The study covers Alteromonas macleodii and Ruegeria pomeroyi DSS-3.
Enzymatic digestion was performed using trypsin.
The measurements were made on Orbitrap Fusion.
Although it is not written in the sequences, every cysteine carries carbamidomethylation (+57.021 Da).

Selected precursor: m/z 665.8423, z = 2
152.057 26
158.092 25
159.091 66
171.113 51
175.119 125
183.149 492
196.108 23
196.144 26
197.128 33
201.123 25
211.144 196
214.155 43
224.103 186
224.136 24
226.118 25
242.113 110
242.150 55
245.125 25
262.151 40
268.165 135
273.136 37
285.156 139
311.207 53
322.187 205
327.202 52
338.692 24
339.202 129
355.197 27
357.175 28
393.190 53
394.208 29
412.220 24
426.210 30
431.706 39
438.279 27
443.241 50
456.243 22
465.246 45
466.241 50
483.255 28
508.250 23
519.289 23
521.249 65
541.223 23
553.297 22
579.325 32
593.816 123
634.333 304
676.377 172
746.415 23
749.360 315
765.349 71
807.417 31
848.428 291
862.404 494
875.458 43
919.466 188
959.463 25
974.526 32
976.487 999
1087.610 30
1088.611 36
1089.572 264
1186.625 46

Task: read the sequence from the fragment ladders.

From precursor m/z 665.8423 and charge 2+, the neutral mass comes to 1329.670 Da.

The y ladder begins at 19.018 (water plus a proton) and is read from the C-terminus:
y1 175.119: +156.101 = R
y2 262.151: +87.032 = S
y3 393.190: +131.039 = M
y4 521.249: +128.059 = Q
y5 634.333: +113.084 = L/I
y6 749.360: +115.027 = D
y7 848.428: +99.068 = V
y8 919.466: +71.038 = A
y9 976.487: +57.021 = G
y10 1089.572: +113.085 = L/I
y11 1186.625: +97.053 = P
Delta (MH+ - last y): 144.05 = a gap consistent with G + S

Starting from a proton (1.007), the b series reads from the N-terminus:
b? 242.113: +241.106 = a gap that this step does not resolve
b? 355.197: +113.084 = L/I
b? 412.220: +57.023 = G
b? 483.255: +71.035 = A

So far the sequence reads <gap 144.05>PLGAVDLQMSR, with masses in place of the unread parts. Each L may be isoleucine.

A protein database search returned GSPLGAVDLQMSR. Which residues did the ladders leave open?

- GS: calculated 144.053, observed 144.05
Peptide mass: 1329.671 Da (calculated).

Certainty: 99%
Peak annotations: 158.092: y1-NH3; 175.119: y1; 183.149: internal-PL-CO; 211.144: internal-PL; 214.155: internal-LQ-CO; 224.103: b3-H2O; 242.113: b3; 242.150: internal-LQ; 245.125: y2-NH3; 262.151: y2; 268.165: internal-PLG; 327.202: a4; 339.202: internal-PLGA; 355.197: b4; 357.175: internal-DLQ; 393.190: y3; 394.208: b5-H2O; 412.220: b5; 456.243: internal-VDLQ; 465.246: b6-H2O; 483.255: b6; 521.249: y4; 553.297: internal-PLGAVD; 593.816: y11(2+); 634.333: y5; 749.360: y6; 848.428: y7; 919.466: y8; 959.463: y9-NH3; 976.487: y9; 1089.572: y10; 1186.625: y11
Looks chimeric with: LGNWPGAEADFR/2 at m/z 666.82, with 171.113: b2; 285.156: b3; 322.187: y2; 508.250: y4; 765.349: y7; 862.404: y8